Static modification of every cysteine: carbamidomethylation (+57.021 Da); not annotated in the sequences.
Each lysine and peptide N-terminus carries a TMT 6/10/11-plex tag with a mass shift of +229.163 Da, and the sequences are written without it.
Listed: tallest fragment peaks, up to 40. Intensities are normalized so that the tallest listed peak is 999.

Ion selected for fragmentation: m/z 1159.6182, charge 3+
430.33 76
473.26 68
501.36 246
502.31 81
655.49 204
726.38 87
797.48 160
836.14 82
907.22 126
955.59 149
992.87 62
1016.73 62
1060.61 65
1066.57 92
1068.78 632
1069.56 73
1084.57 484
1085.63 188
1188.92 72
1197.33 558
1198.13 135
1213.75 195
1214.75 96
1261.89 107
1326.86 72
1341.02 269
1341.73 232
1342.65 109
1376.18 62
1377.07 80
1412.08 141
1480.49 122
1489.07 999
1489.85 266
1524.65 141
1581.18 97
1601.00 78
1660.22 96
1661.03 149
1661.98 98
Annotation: {"y6": 655.49, "y10": 1213.75, "y11 +L": 1326.86, "y16²⁺": 907.22, "y19²⁺ +PPE": 1068.78, "y21²⁺ +PC": 1197.33, "y22²⁺ +E": 1261.89, "y24²⁺ +GT": 1341.02, "y25²⁺ +A": 1376.18, "y27²⁺ +PQ": 1489.07, "y27³⁺": 992.87, "y28²⁺ +A": 1524.65, "y28³⁺": 1016.73, "y29²⁺ +L": 1581.18, "b2 +SL": 430.33, "b3 +A": 501.36, "b5 +PQ": 726.38, "b6 +A": 797.48, "b8 +GT": 955.59, "b9 +E": 1084.57, "b11 +PC": 1341.73, "b24²⁺": 1412.08, "b9-H2O": 1066.57, "a3": 473.26, "b3 M+1": 502.31, "b9 M+1": 1085.63, "y10 M+1": 1214.75, "b11 M+1": 1342.65}
Peptide: SLAPQAGTEPCPPEAAACLLGGSKPVNLGR
Match confidence: 90%
Precursor mass error: +0.2 ppm | Explained intensity: 82% | Cleavages seen: 12 of 29 | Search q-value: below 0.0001 | From protein: Cation-independent mannose-6-phosphate receptor (IGF2R, P11717) | Protein positions: 1410-1439 | Protein's organism: Homo sapiens

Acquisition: The sample was sourced from Homo sapiens. Protease for the digest: trypsin. How were the spectra acquired? On Orbitrap Fusion, using CID. MS2 resolution: low (0.5 m/z tolerance).